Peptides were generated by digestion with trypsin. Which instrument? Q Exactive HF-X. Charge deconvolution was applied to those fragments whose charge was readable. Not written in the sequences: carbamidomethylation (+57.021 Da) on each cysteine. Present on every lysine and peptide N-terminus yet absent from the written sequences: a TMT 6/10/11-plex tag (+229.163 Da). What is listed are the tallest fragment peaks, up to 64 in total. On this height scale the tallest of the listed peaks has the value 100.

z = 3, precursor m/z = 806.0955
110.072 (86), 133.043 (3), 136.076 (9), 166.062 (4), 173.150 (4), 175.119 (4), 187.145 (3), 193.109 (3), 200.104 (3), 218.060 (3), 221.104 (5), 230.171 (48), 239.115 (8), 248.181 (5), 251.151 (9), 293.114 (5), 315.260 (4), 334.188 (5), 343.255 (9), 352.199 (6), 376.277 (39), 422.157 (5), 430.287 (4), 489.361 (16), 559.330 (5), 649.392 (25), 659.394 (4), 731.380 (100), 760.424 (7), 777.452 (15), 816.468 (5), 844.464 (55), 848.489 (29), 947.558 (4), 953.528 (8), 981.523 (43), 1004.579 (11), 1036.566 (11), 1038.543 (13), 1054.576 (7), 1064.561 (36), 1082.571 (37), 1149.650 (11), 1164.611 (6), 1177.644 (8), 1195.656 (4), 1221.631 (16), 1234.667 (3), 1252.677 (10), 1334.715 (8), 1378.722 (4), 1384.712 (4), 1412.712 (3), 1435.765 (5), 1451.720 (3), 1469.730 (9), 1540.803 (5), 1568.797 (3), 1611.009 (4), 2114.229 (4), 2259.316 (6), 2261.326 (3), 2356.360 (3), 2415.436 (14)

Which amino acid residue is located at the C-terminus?
K, lysine.

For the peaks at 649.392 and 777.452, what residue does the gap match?
Gap 128.060: glutamine (Q), residue mass 128.059.

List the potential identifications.
- LSEGDIHTLGCGVAQCLK - secure

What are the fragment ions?
110.07: imm(H)
133.04: imm(C(cam))
200.10: int(AQ)
218.06: int(GC)
221.10: int(HT-H2O)
230.17: cleaved tag
239.12: int(HT)
251.15: int(IH)
315.26: a1
334.19: int(IHT-H2O)
343.26: b1
352.20: int(IHT)
376.28: y1
430.29: b2
489.36: y2
559.33: b3
649.39: y3
731.38: b5
760.42: y4-NH3
777.45: y4
816.47: a6
844.46: b6
848.49: y5
947.56: y6
953.53: a7
981.52: b7
1004.58: y7
1054.58: a8
1064.56: b8-H2O
1082.57: b8
1164.61: y8
1177.64: b9-H2O
1195.66: b9
1221.63: y9
1234.67: b10-H2O
1252.68: b10
1334.72: y10
1384.71: a11
1412.71: b11
1435.77: y11
1451.72: b12-H2O
1469.73: b12
1540.80: a13
1568.80: b13

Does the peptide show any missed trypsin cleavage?
Count: 0.